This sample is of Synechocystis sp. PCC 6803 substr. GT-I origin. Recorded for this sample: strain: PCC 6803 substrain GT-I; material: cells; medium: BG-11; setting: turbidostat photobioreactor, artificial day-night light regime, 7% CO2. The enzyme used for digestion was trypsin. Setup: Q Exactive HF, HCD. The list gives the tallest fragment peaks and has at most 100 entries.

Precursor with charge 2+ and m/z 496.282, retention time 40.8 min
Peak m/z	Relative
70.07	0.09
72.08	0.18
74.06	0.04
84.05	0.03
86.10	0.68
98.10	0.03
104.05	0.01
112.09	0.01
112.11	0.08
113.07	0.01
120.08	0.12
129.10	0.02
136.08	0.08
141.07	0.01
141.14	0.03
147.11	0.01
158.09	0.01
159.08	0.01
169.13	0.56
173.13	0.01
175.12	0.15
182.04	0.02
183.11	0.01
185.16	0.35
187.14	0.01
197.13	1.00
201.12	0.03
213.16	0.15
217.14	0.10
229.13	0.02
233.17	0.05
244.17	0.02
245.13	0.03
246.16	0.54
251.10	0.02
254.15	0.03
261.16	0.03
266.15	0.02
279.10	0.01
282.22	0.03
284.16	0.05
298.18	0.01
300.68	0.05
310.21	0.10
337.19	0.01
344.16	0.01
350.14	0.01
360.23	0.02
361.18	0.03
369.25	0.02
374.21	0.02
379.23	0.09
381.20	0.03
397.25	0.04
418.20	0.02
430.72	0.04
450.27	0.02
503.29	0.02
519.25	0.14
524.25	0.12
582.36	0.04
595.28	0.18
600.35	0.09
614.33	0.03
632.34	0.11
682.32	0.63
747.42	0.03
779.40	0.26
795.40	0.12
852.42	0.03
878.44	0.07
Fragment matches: y1+ at 175.12 | y3+ at 418.20 | y4+ at 519.25 | y5+ at 632.34 | y6+ at 779.40 | b2+ at 213.16 | b3+ at 360.23 | y1-NH3+ at 158.09 | y5-H2O+ at 614.33 | y6-H2O++ at 381.20 | a2+ at 185.16 | imm(V) at 72.08 | imm(T) at 74.06 | imm(Q-NH3) at 84.05 | imm(L/I) at 86.10 | imm(R-NH3) at 112.09 | imm(F) at 120.08
What it could be:
1) LVFLTQDR [0.99]
Modifications: none; Molecular formula: C45H74N12O13; Share of listed intensity explained: 33%; Backbone bonds with an ion: 5 of 7; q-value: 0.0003; Protein: Penicillin-binding protein 1A (ponA, Q55683); Residues: 309-316; Protein's organism: Synechocystis sp.; Residues the ladder does not order: L1-V2, Q6-D7